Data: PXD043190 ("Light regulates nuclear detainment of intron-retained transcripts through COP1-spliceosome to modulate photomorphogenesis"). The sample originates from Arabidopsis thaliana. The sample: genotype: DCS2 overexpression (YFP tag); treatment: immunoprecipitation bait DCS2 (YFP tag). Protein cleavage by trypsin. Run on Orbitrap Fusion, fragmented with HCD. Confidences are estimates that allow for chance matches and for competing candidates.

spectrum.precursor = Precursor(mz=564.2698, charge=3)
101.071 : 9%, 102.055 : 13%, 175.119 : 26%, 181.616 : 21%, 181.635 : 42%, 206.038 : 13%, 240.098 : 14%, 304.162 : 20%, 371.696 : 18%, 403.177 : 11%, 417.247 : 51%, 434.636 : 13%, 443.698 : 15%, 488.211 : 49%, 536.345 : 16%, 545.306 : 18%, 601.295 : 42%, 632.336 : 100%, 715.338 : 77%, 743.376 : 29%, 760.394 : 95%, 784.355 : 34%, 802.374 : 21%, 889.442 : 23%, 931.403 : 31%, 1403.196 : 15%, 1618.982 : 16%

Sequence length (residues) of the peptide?
Its length is 14 residues.

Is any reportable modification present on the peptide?
Nope.

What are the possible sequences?
TRDDLNSEQSQIER (prob. 99%)

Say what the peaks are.
ion	m/z
Imm-Q	101.071
Imm-E	102.055
y1	175.119
y2	304.162
y6-H2O²⁺	371.696
y3	417.247
b4	488.211
y4	545.306
b5	601.295
y5	632.336
b6	715.338
y6-NH3	743.376
y6	760.394
b7-H2O	784.355
b7	802.374
y7	889.442
b8	931.403